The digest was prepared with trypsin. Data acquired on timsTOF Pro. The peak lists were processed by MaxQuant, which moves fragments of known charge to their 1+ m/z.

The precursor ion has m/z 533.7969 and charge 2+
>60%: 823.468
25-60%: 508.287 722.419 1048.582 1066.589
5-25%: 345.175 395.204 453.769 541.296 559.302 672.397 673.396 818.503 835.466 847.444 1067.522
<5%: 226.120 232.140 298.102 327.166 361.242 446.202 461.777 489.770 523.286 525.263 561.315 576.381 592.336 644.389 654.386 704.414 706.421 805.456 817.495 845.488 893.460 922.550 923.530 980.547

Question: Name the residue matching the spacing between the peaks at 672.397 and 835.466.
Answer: Observed difference: 163.069. Matching residue: tyrosine (Y). Residue mass: 163.063.

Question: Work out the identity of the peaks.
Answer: 226.12 [b3-H2O]; 232.14 [y2]; 327.17 [b4-H2O]; 345.18 [b4]; 395.20 [y3]; 461.78 [y7 2+]; 508.29 [y4]; 541.30 [b5-H2O]; 559.30 [b5]; 592.34 [internal-TK[hydroxyisobutyryl]IY]; 654.39 [b6-H2O]; 672.40 [b6]; 722.42 [y5]; 805.46 [y6-H2O]; 823.47 [y6]; 835.47 [b7]; 922.55 [y7]; 1066.59 [p]

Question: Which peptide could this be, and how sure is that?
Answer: {"GSVTK[hydroxyisobutyryl]IYGR": "highly likely, 90%"}